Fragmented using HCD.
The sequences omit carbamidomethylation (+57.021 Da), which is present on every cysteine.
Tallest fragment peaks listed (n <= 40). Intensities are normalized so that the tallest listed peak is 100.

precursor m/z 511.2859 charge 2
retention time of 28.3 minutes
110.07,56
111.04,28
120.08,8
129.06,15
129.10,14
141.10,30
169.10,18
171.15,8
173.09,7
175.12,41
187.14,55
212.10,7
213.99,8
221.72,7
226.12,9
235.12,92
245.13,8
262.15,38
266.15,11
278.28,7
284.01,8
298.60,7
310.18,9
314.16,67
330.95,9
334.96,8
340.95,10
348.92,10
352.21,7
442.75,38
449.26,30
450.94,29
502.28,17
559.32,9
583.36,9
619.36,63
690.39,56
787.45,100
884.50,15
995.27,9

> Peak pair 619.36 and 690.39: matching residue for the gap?
The difference is 71.03, which corresponds to alanine (A), residue mass 71.04.

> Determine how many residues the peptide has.
Residue count: 9.

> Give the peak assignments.
175.12 y1+, 262.15 y2+, 619.36 y5+, 310.18 y5++, 690.39 y6+, 787.45 y7+, 884.50 y8+, 442.75 y8++, 235.12 b2+, 245.13 y2-NH3+, 314.16 b3-H2O+, 502.28 p-H2O++, 141.10 int PA-CO, 169.10 int PA, 266.15 int PPA, 110.07 H immonium, 120.08 F immonium

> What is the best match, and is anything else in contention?
HPPAPFISR
Estimated probability: 90%

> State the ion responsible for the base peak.
m/z 787.45 corresponds to y7+, i.e. the last 7 residues (PAPFISR), charge 1+.